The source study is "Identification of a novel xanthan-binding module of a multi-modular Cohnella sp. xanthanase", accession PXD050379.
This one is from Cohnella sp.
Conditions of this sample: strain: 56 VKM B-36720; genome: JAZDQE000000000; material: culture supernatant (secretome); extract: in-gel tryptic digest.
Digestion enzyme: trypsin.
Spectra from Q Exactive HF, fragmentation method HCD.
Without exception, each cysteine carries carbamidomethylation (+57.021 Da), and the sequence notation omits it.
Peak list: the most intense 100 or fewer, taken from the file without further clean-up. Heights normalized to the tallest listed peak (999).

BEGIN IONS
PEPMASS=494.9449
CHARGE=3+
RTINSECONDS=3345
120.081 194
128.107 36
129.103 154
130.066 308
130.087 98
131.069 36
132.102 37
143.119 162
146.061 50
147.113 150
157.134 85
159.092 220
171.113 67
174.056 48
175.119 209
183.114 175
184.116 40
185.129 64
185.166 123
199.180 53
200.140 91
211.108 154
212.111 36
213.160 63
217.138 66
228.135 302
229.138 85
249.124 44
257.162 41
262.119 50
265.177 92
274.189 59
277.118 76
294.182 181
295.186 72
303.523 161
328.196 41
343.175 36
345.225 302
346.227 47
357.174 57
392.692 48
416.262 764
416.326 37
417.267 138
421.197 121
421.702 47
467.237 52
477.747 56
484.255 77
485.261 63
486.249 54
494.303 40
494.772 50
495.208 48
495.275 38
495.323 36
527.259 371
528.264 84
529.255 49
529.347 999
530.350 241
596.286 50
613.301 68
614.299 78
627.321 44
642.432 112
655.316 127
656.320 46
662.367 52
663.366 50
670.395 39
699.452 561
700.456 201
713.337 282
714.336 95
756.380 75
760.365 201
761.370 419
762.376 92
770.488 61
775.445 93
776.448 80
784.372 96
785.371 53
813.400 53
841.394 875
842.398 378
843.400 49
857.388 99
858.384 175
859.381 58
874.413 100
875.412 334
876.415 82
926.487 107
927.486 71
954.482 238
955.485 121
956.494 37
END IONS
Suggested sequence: RPSADWAGILAAVR (99%)
Mods: none | Precursor error: +1.7 ppm | Backbone bonds with an ion: 9 of 13 | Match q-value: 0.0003 | Source protein: Conserved virulence factor C family protein (KB449_04070, A0ABT6TBS9) | Residues whose order the peaks leave open: R1-D5
Peaks accounted for: 529.35: y_5, 841.39: b_8, 416.26: y_4, 699.45: y_7, 842.40: b_8 13C, 527.26: b_5, 345.23: y_3, 713.34: b_6, 530.35: y_5 13C, 954.48: b_9, 159.09: immonium W, 175.12: y_1, 700.46: y_7 13C, 143.12: int(GI-CO), 417.27: y_4 13C, 421.20: b_8++, 955.49: b_9 13C, 642.43: y_6, 926.49: a_9, 784.37: b_7, 714.34: b_6 13C, 265.18: y_5++, 157.13: int(LA-CO), 528.26: b_5 13C, 756.38: a_7, 927.49: a_9 13C, 171.11: int(GI), 185.13: int(LA), 770.49: y_8, 274.19: y_2, 357.17: b_6++, 477.75: b_9++, 813.40: a_8, 785.37: b_7 13C, 843.40: b_8 13C2, 392.69: b_7++, 346.23: y_3 13C, 421.70: b_8++ 13C, 328.20: y_3-NH3, 257.16: y_2-NH3, 956.49: b_9 13C2